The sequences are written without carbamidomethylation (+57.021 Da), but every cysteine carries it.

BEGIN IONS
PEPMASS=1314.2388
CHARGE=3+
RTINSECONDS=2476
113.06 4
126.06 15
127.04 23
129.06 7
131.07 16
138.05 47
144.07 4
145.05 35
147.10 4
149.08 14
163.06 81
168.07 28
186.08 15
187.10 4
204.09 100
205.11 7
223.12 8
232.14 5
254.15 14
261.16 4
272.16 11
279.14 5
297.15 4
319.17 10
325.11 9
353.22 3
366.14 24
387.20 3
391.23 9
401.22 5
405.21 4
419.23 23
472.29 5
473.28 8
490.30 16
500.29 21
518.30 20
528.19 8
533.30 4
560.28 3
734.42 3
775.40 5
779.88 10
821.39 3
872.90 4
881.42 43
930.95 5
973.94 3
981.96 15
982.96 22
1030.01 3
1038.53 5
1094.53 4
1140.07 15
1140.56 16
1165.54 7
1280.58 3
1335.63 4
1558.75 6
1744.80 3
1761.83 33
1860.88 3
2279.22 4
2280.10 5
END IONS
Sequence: GTLFVPQNSGLGENETLSGR plus an N-glycan near 1865 Da; its composition is open
Certainty: 0.90
Close rivals: nothing close
Measured neutral mass: 3939.695 Da
Fragment annotation:
ion	m/z
HexNAc fragment	138.05
HexNAc fragment	144.07
HexNAc-2H2O	168.07
HexNAc-H2O	186.08
HexNAc	204.09
y2	232.14
b3-H2O	254.15
internal-LF	261.16
b3	272.16
y3	319.17
HexHexNAc	366.14
a4	391.23
b4-H2O	401.22
b4	419.23
a5	490.30
b5-H2O	500.29
b5	518.30
Hex2HexNAc	528.19
y5	533.30
y15 2+	779.88
Y0 2+	1038.53
Y1 2+	1140.07
y15	1558.75

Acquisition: organism=Homo sapiens. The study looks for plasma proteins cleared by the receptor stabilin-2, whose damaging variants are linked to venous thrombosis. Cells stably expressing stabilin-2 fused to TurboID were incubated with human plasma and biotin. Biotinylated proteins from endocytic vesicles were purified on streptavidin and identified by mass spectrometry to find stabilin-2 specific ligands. Peptides were produced with trypsin as the protease. MS/MS on Q Exactive, fragmentation by HCD.